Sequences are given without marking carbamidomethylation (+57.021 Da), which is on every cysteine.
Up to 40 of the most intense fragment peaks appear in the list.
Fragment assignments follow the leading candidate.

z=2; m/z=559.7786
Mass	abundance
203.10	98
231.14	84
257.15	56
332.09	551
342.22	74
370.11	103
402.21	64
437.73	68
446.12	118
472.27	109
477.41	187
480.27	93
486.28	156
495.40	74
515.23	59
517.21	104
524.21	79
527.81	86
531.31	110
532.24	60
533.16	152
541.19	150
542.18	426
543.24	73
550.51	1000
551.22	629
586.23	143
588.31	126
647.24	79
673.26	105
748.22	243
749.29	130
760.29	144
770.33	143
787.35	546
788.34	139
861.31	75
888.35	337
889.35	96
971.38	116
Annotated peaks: 332.09 [y3]; 446.12 [y4]; 533.16 [y5]; 647.24 [y6]; 760.29 [y7]; 888.35 [y8]; 231.14 [b2]; 472.27 [b4]; 586.23 [b5]; 673.26 [b6]; 787.35 [b7]; 971.38 [b9]; 486.28 [b9 2+]; 515.23 [y5-H2O]; 342.22 [b3-NH3]; 770.33 [b7-NH3]; 203.10 [a2]; 550.51 [precursor-H2O 2+]; 788.34 [b7 isotope]; 889.35 [y8 isotope]
Candidates:
- MVKLNSNPSE (confident, 99%)
Mass error: -1.0 ppm; Share of listed intensity explained: 59%; Cleavages seen: 7 of 9; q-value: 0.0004; Specificity: one end was not made by the enzyme; Order not shown by the fragments: M1-V2, P8-S9

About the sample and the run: Conditions of this sample: run type: standard; material: synthetic tryptic peptide pool. The instrument was Orbitrap Fusion ETD, and the fragmentation method was CID. Fragment tolerance: 0.5 m/z. The peptides are synthetic standards.